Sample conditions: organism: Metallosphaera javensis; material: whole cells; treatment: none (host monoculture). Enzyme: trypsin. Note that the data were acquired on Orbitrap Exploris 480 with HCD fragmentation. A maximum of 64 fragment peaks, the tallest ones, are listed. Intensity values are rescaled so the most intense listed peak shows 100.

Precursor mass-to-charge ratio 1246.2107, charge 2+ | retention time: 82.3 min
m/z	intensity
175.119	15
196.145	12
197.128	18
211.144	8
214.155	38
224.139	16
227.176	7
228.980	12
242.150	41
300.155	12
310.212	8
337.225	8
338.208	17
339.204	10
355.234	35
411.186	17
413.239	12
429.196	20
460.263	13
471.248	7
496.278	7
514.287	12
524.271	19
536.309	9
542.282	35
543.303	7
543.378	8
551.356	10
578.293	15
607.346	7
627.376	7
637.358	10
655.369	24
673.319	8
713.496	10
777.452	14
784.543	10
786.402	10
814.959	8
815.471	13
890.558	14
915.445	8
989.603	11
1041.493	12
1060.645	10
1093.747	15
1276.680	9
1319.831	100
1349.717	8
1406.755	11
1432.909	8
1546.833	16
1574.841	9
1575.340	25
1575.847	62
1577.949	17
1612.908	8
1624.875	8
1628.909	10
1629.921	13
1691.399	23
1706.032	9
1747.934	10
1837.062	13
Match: ELADLIMEGSIPEPLVAGILVALK
How sure: strong
Calculated mass: 2490.4019 Da | Share of listed intensity explained: 48% | Backbone bonds with an ion: 11 of 23 | Neutral mass: 2490.407 Da | Order not shown by the fragments: E1-D4, G9-S10, P12-E13, P14-V16, G18-I19, L20-K24
Fragment matches: [(242.150, "AGI internal"), (300.155, "LAD internal"), (310.212, "PLV internal"), (355.234, "AGIL internal"), (411.186, "b4-H2O"), (413.239, "LADL internal"), (429.196, "b4"), (514.287, "a5"), (524.271, "b5-H2O"), (536.309, "PEPLV internal"), (542.282, "b5"), (543.378, "y5"), (551.356, "PLVAGI internal"), (607.346, "PEPLVA internal"), (627.376, "a6"), (637.358, "b6-H2O"), (655.369, "b6"), (713.496, "y7"), (784.543, "y8"), (786.402, "b7"), (915.445, "b8"), (1041.493, "b10-H2O"), (1093.747, "y11"), (1319.831, "y13"), (1432.909, "y14"), (1706.032, "y17"), (1837.062, "y18")]